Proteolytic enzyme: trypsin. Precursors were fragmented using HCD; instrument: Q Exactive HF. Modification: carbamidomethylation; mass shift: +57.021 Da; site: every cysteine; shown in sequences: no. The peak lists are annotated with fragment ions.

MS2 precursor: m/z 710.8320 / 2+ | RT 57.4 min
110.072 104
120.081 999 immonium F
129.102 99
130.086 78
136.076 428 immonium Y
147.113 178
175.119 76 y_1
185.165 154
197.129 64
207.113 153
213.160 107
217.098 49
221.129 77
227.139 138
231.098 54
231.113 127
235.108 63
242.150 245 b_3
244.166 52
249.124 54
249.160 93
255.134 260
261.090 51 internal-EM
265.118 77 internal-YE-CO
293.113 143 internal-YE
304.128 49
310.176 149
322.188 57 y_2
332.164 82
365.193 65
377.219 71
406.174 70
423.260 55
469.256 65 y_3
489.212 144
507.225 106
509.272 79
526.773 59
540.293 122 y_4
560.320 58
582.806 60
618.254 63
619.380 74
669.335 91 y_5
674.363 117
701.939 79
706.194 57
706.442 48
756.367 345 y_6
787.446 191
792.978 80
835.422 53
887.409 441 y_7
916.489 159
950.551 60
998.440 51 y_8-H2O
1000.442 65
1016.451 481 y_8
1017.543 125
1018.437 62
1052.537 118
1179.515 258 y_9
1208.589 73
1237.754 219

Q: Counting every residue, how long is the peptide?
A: A total of 12 residues.

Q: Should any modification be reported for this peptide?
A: No, none to report.

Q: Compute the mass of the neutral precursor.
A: 1419.649 Da = 2 × (m/z − 1.00728).

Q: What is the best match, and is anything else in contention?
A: AGLYEMSEAFFR
Probability correct: 99%